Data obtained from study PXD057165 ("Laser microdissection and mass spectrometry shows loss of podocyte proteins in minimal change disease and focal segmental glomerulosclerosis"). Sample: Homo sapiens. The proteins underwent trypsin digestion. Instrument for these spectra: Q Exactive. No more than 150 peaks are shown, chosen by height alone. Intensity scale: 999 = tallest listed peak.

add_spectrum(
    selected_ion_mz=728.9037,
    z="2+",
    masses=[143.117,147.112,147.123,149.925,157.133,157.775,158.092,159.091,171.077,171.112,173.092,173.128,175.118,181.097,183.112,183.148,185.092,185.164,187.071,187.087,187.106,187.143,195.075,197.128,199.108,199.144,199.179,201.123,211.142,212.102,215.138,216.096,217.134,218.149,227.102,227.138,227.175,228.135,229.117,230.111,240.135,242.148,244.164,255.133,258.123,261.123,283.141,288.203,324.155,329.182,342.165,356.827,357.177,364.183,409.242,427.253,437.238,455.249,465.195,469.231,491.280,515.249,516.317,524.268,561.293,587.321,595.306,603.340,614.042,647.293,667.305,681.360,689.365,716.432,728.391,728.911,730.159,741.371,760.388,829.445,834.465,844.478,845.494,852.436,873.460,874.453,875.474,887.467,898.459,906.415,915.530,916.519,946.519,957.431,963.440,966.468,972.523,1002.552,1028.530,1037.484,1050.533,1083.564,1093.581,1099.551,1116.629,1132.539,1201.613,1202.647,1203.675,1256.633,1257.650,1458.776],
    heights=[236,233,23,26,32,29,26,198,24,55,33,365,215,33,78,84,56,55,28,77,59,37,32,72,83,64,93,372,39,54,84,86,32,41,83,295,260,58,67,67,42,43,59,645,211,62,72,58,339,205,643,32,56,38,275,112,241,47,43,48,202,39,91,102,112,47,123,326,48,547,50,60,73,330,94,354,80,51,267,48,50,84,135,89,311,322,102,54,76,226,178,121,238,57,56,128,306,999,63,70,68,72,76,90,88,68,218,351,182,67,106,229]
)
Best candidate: (+26.02)-IDSLSAQLSQLQK, probability 0.90
Mods: an acetaldehyde adduct on the N-terminus
Theoretical neutral mass: 1455.7933 Da
Share of listed intensity explained: 35%
Cleavages seen: 9 of 12
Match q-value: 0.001
Order not shown by the fragments: I1-D2, Q10-Q12
Labelled peaks:
147.112: y1
516.317: y4
603.340: y5
716.432: y6
844.478: y7
915.530: y8
1002.552: y9
1202.647: y11
255.133: b2
342.165: b3
455.249: b4
741.371: b7
324.155: b3-H2O
437.238: b4-H2O
524.268: b5-H2O
595.306: b6-H2O
227.138: a2
427.253: a4
329.182: int(QLS)